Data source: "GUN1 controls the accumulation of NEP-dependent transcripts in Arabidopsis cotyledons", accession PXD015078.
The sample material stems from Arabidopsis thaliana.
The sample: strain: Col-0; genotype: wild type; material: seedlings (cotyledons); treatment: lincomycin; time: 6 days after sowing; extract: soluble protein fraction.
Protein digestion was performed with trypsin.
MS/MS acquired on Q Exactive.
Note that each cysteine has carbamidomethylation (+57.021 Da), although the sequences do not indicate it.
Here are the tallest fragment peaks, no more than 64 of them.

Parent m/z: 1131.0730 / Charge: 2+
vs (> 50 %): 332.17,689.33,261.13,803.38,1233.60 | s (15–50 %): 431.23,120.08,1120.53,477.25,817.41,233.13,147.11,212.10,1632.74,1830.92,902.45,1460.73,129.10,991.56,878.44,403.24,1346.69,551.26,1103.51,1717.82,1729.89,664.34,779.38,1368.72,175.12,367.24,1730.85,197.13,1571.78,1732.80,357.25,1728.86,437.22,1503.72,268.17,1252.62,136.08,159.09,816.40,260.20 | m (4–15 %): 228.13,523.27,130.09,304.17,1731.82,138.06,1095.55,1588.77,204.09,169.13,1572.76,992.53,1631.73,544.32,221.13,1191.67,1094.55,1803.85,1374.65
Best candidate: M(+15.99)LAVLEQNILW(+31.99)VNPDCGLK
Assignment confidence: highly likely, 90%
PTMs: oxidation on M1 and dioxidation on W11
Formula: C99H161N25O31S2
Monoisotopic mass: 2260.1232 Da
Share of listed intensity explained: 61%
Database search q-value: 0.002
Precursor neutral mass: 2260.131 Da
Order not fixed by the main ion series: M1-L2, P14-D15, C16-G17
Matched peaks: 332.17 = b3, 689.33 = y6, 261.13 = b2, 803.38 = y7, 1233.60 = y10, 431.23 = b4, 1120.53 = y9, 477.25 = y4, 233.13 = a2, 147.11 = y1, 212.10 = internal NP, 1830.92 = y15, 902.45 = y8, 1460.73 = y12, 129.10 = y1-18, 403.24 = a4, 1346.69 = y11, 1717.82 = y14, 367.24 = b4-64, 197.13 = b2-64, 1571.78 = y13-17, 268.17 = b3-64, 159.09 = imm(W), 260.20 = y2, 228.13 = internal NI, 130.09 = y1-17, 304.17 = a3, 1588.77 = y13, 544.32 = b5